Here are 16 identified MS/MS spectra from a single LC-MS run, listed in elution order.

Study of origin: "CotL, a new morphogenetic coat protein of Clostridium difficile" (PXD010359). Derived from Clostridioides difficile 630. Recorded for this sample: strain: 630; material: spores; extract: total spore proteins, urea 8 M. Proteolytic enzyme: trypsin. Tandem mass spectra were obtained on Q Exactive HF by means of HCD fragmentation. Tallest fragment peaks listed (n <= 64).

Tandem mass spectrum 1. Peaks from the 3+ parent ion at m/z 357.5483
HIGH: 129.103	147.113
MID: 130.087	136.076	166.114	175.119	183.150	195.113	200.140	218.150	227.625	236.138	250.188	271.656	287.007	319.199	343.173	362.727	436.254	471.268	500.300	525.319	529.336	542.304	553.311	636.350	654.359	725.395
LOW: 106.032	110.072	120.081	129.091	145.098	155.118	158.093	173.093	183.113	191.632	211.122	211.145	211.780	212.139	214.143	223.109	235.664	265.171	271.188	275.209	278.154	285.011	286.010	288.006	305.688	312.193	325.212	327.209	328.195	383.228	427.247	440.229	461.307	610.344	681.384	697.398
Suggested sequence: AKARDPITAK
Certainty: confident, 99%
Chemical formula: C46H83N15O14; Bonds covered: 7 of 9; Neutral mass: 1069.623 Da
Peak labels: {"129.103": "y1-H2O", "130.087": "y1-NH3", "147.113": "y1", "183.113": "b2-NH3", "200.140": "b2", "214.143": "b4++", "218.150": "y2", "265.171": "y5++", "271.656": "b5++", "312.193": "internal PIT", "319.199": "y3", "343.173": "internal ARD", "383.228": "internal PITA", "427.247": "b8++", "436.254": "y8++", "440.229": "internal ARDP", "471.268": "internal KARD", "500.300": "y9++", "529.336": "y5", "542.304": "b5"}

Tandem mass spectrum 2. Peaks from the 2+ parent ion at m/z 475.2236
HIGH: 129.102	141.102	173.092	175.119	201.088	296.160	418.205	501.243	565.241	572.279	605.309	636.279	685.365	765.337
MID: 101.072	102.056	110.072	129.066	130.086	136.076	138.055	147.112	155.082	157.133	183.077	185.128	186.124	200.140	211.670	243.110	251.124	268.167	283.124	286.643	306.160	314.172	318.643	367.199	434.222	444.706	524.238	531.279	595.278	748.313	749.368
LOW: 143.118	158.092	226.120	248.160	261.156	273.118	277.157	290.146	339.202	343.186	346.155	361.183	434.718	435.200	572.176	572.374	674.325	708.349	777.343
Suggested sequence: EALAM[+15.9949]GADR
Certainty: confident, 99%
Chemical formula: C37H64N12O15S; Bonds covered: 7 of 8; Neutral mass: 948.433 Da
Peak labels: {"102.056": "a1", "158.092": "y1-NH3", "173.092": "a2", "175.119": "y1", "183.077": "b2-H2O", "201.088": "b2", "251.124": "y5-CH4SO++", "273.118": "y2-NH3", "283.124": "y5++", "286.643": "y6-CH4SO++", "290.146": "y2", "296.160": "b3-H2O", "314.172": "b3", "318.643": "y6++", "361.183": "y3", "367.199": "b4-H2O", "418.205": "y4", "501.243": "y5-CH4SO", "565.241": "y5", "572.279": "y6-CH4SO", "636.279": "y6", "685.365": "y7-CH4SO", "749.368": "y7"}

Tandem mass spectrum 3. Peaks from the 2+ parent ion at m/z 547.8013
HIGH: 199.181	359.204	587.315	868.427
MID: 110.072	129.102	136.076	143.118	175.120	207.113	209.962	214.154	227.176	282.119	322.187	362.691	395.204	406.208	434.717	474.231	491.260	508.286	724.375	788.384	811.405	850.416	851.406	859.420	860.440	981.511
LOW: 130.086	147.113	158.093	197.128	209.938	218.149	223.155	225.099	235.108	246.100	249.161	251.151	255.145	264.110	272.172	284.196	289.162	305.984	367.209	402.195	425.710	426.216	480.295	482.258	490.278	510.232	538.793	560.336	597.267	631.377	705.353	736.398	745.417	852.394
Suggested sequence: IIGSHIDSPR
Certainty: confident, 99%
Chemical formula: C47H79N15O15; Bonds covered: 9 of 9; Neutral mass: 1093.588 Da
Peak labels: {"110.072": "Imm-H", "158.093": "y1-NH3", "175.120": "y1", "199.181": "a2", "223.155": "internal HI-CO", "225.099": "internal SH", "227.176": "b2", "251.151": "internal HI", "255.145": "y2-NH3", "264.110": "internal GSH-H2O", "272.172": "y2", "282.119": "internal GSH", "284.196": "b3", "359.204": "y3", "362.691": "y6++", "395.204": "internal IGSH", "406.208": "y7++", "425.710": "y8-H2O++", "434.717": "y8++", "474.231": "y4", "480.295": "a5", "482.258": "y9-H2O++", "490.278": "b5-H2O", "491.260": "y9++", "508.286": "b5", "538.793": "prec-H2O++", "587.315": "y5", "724.375": "y6", "736.398": "b7", "811.405": "y7", "850.416": "y8-H2O", "851.406": "y8-NH3", "868.427": "y8", "981.511": "y9"}

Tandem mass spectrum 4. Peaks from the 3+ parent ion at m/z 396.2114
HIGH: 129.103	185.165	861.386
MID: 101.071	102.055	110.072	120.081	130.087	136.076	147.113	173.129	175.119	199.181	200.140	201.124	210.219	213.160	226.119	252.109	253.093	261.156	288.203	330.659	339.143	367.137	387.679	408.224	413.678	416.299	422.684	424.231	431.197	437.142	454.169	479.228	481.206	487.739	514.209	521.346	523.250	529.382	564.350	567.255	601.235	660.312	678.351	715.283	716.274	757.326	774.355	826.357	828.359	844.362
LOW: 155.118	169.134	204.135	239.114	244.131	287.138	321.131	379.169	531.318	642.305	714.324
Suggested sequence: VIISNHDFNK
Certainty: confident, 99%
Chemical formula: C53H83N15O16; Bonds covered: 8 of 9; Neutral mass: 1185.612 Da
Peak labels: {"110.072": "Imm-H", "120.081": "Imm-F", "129.103": "y1-H2O", "130.087": "y1-NH3", "147.113": "y1", "173.129": "internal IS-CO", "185.165": "a2", "201.124": "internal IS", "213.160": "b2", "244.131": "y2-NH3", "252.109": "internal NH", "253.093": "internal HD", "261.156": "y2", "321.131": "internal SNH-H2O", "330.659": "y5++", "339.143": "internal SNH", "367.137": "internal NHD", "379.169": "y6-NH3++", "387.679": "y6++", "408.224": "y3", "422.684": "y7-NH3++", "431.197": "y7++", "454.169": "internal SNHD", "479.228": "y8-NH3++", "487.739": "y8++", "523.250": "y4", "642.305": "y5-H2O", "660.312": "y5", "757.326": "y6-NH3", "774.355": "y6", "844.362": "y7-NH3", "861.386": "y7"}

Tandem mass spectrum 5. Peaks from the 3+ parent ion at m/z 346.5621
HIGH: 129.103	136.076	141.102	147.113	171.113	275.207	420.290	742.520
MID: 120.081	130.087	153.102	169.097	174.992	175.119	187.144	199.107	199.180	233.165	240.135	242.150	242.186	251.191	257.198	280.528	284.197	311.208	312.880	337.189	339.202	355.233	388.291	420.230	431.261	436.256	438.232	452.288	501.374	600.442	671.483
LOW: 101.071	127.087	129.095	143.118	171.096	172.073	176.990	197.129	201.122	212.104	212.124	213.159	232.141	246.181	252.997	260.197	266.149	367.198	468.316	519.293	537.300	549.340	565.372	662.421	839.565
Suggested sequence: TPPAAVLIKK
Certainty: confident, 99%
Chemical formula: C49H88N12O12; Bonds covered: 9 of 9; Neutral mass: 1036.664 Da
Peak labels: {"129.103": "y1-H2O", "130.087": "y1-NH3", "141.102": "internal PA-CO", "147.113": "y1", "169.097": "internal PA", "171.113": "a2", "199.107": "b2", "213.159": "internal VL", "240.135": "internal PAA", "242.150": "internal AAV", "242.186": "internal IK", "251.191": "y4++", "257.198": "y2-H2O", "266.149": "internal PPA", "275.207": "y2", "280.528": "y8+++", "284.197": "internal AVL", "312.880": "y9+++", "337.189": "internal PPAA", "339.202": "a4", "355.233": "internal AAVL", "367.198": "b4", "388.291": "y3", "420.230": "b5-H2O", "420.290": "y8++", "436.256": "internal PPAAV", "438.232": "b5", "452.288": "internal PAAVL", "501.374": "y4", "519.293": "b6-H2O", "537.300": "b6", "549.340": "internal PPAAVL", "565.372": "internal PAAVLI", "600.442": "y5", "671.483": "y6", "742.520": "y7", "839.565": "y8"}

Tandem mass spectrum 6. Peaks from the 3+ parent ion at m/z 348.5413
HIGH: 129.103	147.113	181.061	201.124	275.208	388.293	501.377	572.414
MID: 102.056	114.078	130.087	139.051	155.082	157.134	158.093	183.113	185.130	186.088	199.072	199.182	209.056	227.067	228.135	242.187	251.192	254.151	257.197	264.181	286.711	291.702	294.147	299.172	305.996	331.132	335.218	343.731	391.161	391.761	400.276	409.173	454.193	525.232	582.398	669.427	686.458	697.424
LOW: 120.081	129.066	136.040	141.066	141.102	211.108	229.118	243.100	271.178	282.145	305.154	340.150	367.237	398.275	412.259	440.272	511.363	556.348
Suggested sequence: EDLNALIKK
Certainty: confident, 99%
Chemical formula: C46H82N12O15; Bonds covered: 7 of 8; Neutral mass: 1042.602 Da
Peak labels: {"102.056": "a1", "129.103": "y1-H2O", "130.087": "y1-NH3", "147.113": "y1", "157.134": "internal AL-CO", "158.093": "internal NA-CO", "185.130": "internal AL", "186.088": "internal NA", "201.124": "internal DL-CO", "227.067": "b2-H2O", "228.135": "internal LN", "229.118": "internal DL", "242.187": "internal IK", "251.192": "y4++", "257.197": "y2-H2O", "275.208": "y2", "286.711": "y5++", "299.172": "internal LNA", "335.218": "y6-NH3++", "340.150": "b3-H2O", "343.731": "y6++", "388.293": "y3", "391.761": "y7-NH3++", "400.276": "y7++", "412.259": "internal LNAL", "454.193": "b4-H2O", "501.377": "y4", "525.232": "b5-H2O", "572.414": "y5", "669.427": "y6-NH3", "686.458": "y6"}

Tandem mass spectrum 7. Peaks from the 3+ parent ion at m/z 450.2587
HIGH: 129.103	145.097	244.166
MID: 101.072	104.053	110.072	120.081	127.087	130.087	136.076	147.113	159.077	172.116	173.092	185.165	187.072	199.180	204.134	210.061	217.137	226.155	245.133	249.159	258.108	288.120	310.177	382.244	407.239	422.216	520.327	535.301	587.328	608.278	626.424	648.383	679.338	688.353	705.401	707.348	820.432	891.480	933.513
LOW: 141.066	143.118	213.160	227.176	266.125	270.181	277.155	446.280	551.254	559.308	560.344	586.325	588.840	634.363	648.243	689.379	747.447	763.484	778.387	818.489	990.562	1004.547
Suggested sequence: TADAVGAHGVIIPK
Certainty: confident, 99%
Chemical formula: C60H101N17O18; Bonds covered: 6 of 13; Neutral mass: 1347.754 Da
Peak labels: {"110.072": "Imm-H", "129.103": "y1-H2O", "130.087": "y1-NH3", "145.097": "a2", "147.113": "y1", "173.092": "b2", "226.155": "y2-H2O", "244.166": "y2", "258.108": "internal ADA", "266.125": "internal GAH", "270.181": "internal GVI", "288.120": "b3", "382.244": "y7++", "407.239": "internal HGVI", "588.840": "y12++", "626.424": "y6", "763.484": "y7"}

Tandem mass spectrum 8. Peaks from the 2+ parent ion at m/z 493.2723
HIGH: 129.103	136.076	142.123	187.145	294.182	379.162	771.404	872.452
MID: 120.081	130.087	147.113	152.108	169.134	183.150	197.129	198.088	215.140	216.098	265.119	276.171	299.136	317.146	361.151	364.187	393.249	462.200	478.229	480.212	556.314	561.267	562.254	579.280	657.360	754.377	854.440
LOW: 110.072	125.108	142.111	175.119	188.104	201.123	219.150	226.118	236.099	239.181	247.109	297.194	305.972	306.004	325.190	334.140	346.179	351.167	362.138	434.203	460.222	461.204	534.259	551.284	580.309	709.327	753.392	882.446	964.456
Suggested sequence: ITNTYVFK
Certainty: confident, 99%
Chemical formula: C47H72N10O13; Bonds covered: 7 of 7; Neutral mass: 984.530 Da
Peak labels: {"120.081": "Imm-F", "129.103": "y1-H2O", "130.087": "y1-NH3", "136.076": "Imm-Y", "147.113": "y1", "187.145": "a2", "188.104": "internal TN-CO", "197.129": "b2-H2O", "198.088": "internal TN-H2O", "215.140": "b2", "216.098": "internal TN", "247.109": "internal TY-H2O", "265.119": "internal TY", "276.171": "y2-H2O", "294.182": "y2", "299.136": "internal TNT-H2O", "317.146": "internal TNT", "346.179": "internal TYV-H2O", "361.151": "internal NTY-H2O", "364.187": "internal TYV", "379.162": "internal NTY", "393.249": "y3", "478.229": "internal NTYV", "480.212": "internal TNTY", "556.314": "y4", "657.360": "y5", "753.392": "y6-H2O", "754.377": "y6-NH3", "771.404": "y6", "854.440": "y7-H2O", "872.452": "y7"}

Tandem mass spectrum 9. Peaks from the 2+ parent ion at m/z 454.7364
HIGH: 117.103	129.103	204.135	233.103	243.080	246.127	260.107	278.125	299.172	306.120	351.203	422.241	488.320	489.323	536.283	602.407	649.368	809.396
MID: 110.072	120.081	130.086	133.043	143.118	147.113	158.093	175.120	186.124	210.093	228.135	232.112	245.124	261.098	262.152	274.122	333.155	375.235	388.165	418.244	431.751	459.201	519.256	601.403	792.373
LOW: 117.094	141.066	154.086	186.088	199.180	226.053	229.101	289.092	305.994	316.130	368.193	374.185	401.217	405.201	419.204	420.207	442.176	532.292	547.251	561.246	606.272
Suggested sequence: VC[+57.0215]INAFGK
Certainty: confident, 99%
Chemical formula: C40H65N11O11S; Bonds covered: 7 of 7; Neutral mass: 907.458 Da
Peak labels: {"120.081": "Imm-F", "129.103": "y1-H2O", "130.086": "y1-NH3", "133.043": "Imm-C(cam)", "147.113": "y1", "186.124": "y2-H2O", "204.135": "y2", "232.112": "a2", "260.107": "b2", "299.172": "internal INA", "333.155": "internal NAF", "351.203": "y3", "388.165": "internal C[+57.0215]IN", "405.201": "y7++", "422.241": "y4", "459.201": "internal C[+57.0215]INA", "519.256": "y5-NH3", "536.283": "y5", "649.368": "y6", "792.373": "y7-NH3", "809.396": "y7"}

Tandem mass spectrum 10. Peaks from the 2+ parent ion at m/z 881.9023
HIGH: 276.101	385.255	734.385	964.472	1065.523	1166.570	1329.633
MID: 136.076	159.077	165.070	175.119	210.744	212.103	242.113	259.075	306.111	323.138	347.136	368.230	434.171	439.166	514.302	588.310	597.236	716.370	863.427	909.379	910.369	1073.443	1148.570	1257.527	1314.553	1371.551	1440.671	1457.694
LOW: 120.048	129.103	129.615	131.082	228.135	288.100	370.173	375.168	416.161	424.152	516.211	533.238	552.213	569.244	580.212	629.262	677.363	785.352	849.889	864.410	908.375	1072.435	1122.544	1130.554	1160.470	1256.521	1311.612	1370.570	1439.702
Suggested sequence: SAM[+15.9949]QYTTTEGYEPLR
Certainty: confident, 99%
Chemical formula: C75H115N19O28S; Bonds covered: 12 of 14; Neutral mass: 1761.790 Da
Peak labels: {"131.082": "a2", "136.076": "Imm-Y", "159.077": "b2", "175.119": "y1", "242.113": "b3-CH4SO", "276.101": "internal M[+15.9949]Q", "288.100": "b3-H2O", "306.111": "b3", "368.230": "y3-NH3", "370.173": "b4-CH4SO", "385.255": "y3", "416.161": "b4-H2O", "434.171": "b4", "439.166": "internal M[+15.9949]QY", "514.302": "y4", "533.238": "b5-CH4SO", "580.212": "b5-NH3", "597.236": "b5", "677.363": "y5", "716.370": "y6-H2O", "734.385": "y6", "863.427": "y7", "964.472": "y8", "1065.523": "y9", "1148.570": "y10-H2O", "1166.570": "y10", "1314.553": "b12-CH4SO", "1329.633": "y11", "1440.671": "y12-NH3", "1457.694": "y12"}

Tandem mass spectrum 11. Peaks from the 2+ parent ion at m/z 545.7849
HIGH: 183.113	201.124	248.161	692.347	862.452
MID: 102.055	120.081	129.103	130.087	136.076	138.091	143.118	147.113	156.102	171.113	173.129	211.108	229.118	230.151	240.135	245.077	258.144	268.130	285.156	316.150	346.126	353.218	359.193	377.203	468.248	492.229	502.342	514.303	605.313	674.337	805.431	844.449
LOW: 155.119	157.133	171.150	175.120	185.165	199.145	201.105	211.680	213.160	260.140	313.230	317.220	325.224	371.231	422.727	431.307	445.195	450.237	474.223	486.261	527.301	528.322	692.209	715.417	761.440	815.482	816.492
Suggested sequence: EVGLSLDETK
Certainty: confident, 99%
Chemical formula: C46H79N11O19; Bonds covered: 8 of 9; Neutral mass: 1089.555 Da
Peak labels: {"102.055": "a1", "129.103": "y1-H2O", "130.087": "y1-NH3", "143.118": "internal GL-CO", "147.113": "y1", "171.113": "internal GL", "201.124": "a2", "211.108": "b2-H2O", "229.118": "b2", "230.151": "y2-H2O", "245.077": "internal DE", "248.161": "y2", "258.144": "a3", "268.130": "b3-H2O", "316.150": "internal SLD", "346.126": "internal DET", "359.193": "y3-H2O", "371.231": "internal GLSL", "377.203": "y3", "422.727": "y8-H2O++", "445.195": "internal SLDE", "468.248": "b5-H2O", "474.223": "y4-H2O", "486.261": "b5", "492.229": "y4", "605.313": "y5", "674.337": "y6-H2O", "692.347": "y6", "805.431": "y7", "844.449": "y8-H2O", "862.452": "y8"}

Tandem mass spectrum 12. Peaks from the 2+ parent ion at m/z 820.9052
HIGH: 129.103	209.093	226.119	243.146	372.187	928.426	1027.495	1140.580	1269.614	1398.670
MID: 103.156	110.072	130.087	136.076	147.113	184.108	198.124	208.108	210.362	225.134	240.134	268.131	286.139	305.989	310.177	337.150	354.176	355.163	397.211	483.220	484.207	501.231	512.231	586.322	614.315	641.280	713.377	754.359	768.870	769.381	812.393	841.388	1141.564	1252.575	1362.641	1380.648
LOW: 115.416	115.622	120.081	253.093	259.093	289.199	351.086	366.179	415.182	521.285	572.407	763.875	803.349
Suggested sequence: NKEEIVSSIEDSYK
Certainty: confident, 99%
Chemical formula: C70H113N17O28; Bonds covered: 13 of 13; Neutral mass: 1639.796 Da
Peak labels: {"129.103": "y1-H2O", "130.087": "y1-NH3", "136.076": "Imm-Y", "147.113": "y1", "225.134": "b2-H2O", "226.119": "b2-NH3", "243.146": "b2", "259.093": "internal EE", "310.177": "y2", "354.176": "b3-H2O", "355.163": "b3-NH3", "372.187": "b3", "397.211": "y3", "483.220": "b4-H2O", "484.207": "b4-NH3", "501.231": "b4", "512.231": "y4", "586.322": "a5", "614.315": "b5", "641.280": "y5", "713.377": "b6", "754.359": "y6", "763.875": "y13++", "812.393": "prec-NH3++", "841.388": "y7", "928.426": "y8", "1027.495": "y9", "1140.580": "y10", "1269.614": "y11", "1380.648": "y12-H2O", "1398.670": "y12"}

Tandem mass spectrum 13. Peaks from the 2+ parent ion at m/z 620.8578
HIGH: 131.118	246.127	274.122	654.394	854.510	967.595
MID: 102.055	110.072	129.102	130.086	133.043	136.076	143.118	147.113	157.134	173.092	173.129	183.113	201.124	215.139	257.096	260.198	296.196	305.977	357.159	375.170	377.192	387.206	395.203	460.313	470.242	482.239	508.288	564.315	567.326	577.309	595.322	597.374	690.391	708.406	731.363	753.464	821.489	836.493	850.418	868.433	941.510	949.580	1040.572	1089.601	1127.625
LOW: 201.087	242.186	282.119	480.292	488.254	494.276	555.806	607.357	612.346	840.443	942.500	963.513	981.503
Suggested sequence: IC[+57.0215]ITVGHSILK
Certainty: confident, 99%
Chemical formula: C55H97N15O15S; Bonds covered: 10 of 10; Neutral mass: 1239.701 Da
Peak labels: {"110.072": "Imm-H", "129.102": "y1-H2O", "130.086": "y1-NH3", "133.043": "Imm-C(cam)", "147.113": "y1", "173.129": "internal TV-CO", "183.113": "internal TV-H2O", "201.124": "internal TV", "215.139": "internal IT", "242.186": "y2-H2O", "246.127": "a2", "260.198": "y2", "274.122": "b2", "282.119": "internal GHS", "357.159": "internal C[+57.0215]IT-H2O", "375.170": "internal C[+57.0215]IT", "387.206": "b3", "395.203": "internal TVGH", "460.313": "y4", "470.242": "b4-H2O", "488.254": "b4", "555.806": "y10-NH3++", "564.315": "y10++", "597.374": "y5", "612.346": "prec-NH3++", "654.394": "y6", "753.464": "y7", "836.493": "y8-H2O", "840.443": "a8", "850.418": "b8-H2O", "854.510": "y8", "868.433": "b8", "949.580": "y9-H2O", "963.513": "b9-H2O", "967.595": "y9", "1127.625": "y10"}

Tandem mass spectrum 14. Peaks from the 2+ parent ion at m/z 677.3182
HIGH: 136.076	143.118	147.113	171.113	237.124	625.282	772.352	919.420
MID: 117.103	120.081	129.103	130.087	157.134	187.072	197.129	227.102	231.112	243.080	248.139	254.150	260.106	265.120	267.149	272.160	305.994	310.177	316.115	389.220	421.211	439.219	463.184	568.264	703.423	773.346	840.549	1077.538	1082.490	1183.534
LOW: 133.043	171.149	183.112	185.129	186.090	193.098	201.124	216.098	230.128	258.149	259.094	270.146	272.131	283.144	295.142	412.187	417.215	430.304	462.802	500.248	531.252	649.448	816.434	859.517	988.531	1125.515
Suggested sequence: AVTYFFGEEYK
Certainty: confident, 99%
Chemical formula: C66H88N12O19; Bonds covered: 9 of 10; Neutral mass: 1352.622 Da
Peak labels: {"120.081": "Imm-F", "129.103": "y1-H2O", "130.087": "y1-NH3", "136.076": "Imm-Y", "143.118": "a2", "147.113": "y1", "171.113": "b2", "183.112": "internal VT-H2O", "187.072": "internal GE", "201.124": "internal VT", "237.124": "internal TY-CO", "254.150": "b3-H2O", "259.094": "internal EE", "265.120": "internal TY", "267.149": "internal FF-CO", "272.160": "b3", "295.142": "internal FF", "310.177": "y2", "316.115": "internal GEE", "412.187": "internal TYF", "417.215": "b4-H2O", "421.211": "y3-H2O", "439.219": "y3", "463.184": "internal FGEE", "568.264": "y4", "625.282": "y5", "772.352": "y6", "919.420": "y7", "1082.490": "y8", "1183.534": "y9"}

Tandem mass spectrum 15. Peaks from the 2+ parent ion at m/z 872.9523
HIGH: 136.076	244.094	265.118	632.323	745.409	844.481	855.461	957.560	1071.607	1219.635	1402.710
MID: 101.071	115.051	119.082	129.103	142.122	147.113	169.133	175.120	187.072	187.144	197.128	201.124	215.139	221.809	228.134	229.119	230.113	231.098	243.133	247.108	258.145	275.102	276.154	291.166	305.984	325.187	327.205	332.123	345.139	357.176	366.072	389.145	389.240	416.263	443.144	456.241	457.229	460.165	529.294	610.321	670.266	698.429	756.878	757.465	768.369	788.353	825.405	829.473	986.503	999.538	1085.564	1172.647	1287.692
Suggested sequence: ITQDDTNLVINELEK
Certainty: confident, 99%
Chemical formula: C74H125N19O29; Bonds covered: 12 of 14; Neutral mass: 1743.890 Da
Peak labels: {"101.071": "Imm-Q", "129.103": "y1-H2O", "147.113": "y1", "187.144": "a2", "197.128": "b2-H2O", "215.139": "b2", "228.134": "internal NL", "230.113": "internal TQ", "243.133": "internal EL", "244.094": "internal QD", "258.145": "y2-H2O", "276.154": "y2", "325.187": "b3-H2O", "327.205": "internal NLV", "345.139": "internal TQD", "357.176": "internal INE", "389.240": "y3", "460.165": "internal TQDD", "632.323": "y5", "745.409": "y6", "756.878": "y13-H2O++", "788.353": "b7", "844.481": "y7", "957.560": "y8", "1071.607": "y9", "1172.647": "y10", "1287.692": "y11", "1402.710": "y12"}

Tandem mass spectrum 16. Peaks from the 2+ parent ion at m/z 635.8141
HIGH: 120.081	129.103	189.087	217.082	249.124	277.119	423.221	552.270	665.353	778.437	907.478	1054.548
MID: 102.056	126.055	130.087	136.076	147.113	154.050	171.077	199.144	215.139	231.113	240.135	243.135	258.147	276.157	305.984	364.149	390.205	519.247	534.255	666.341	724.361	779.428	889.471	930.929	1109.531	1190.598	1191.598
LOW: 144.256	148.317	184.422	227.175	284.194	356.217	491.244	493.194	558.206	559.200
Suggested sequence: SEFEILEFEK
Certainty: confident, 99%
Chemical formula: C59H87N11O20; Bonds covered: 8 of 9; Neutral mass: 1269.614 Da
Peak labels: {"102.056": "Imm-E", "120.081": "Imm-F", "129.103": "y1-H2O", "130.087": "y1-NH3", "147.113": "y1", "189.087": "a2", "215.139": "internal EI-CO", "217.082": "b2", "227.175": "internal IL", "243.135": "internal EI", "249.124": "internal EF-CO", "258.147": "y2-H2O", "276.157": "y2", "277.119": "internal EF", "356.217": "internal EIL", "364.149": "b3", "390.205": "internal FEI", "423.221": "y3", "493.194": "b4", "519.247": "internal EFEI", "534.255": "y4-H2O", "552.270": "y4", "665.353": "y5", "778.437": "y6", "889.471": "y7-H2O", "907.478": "y7", "1054.548": "y8"}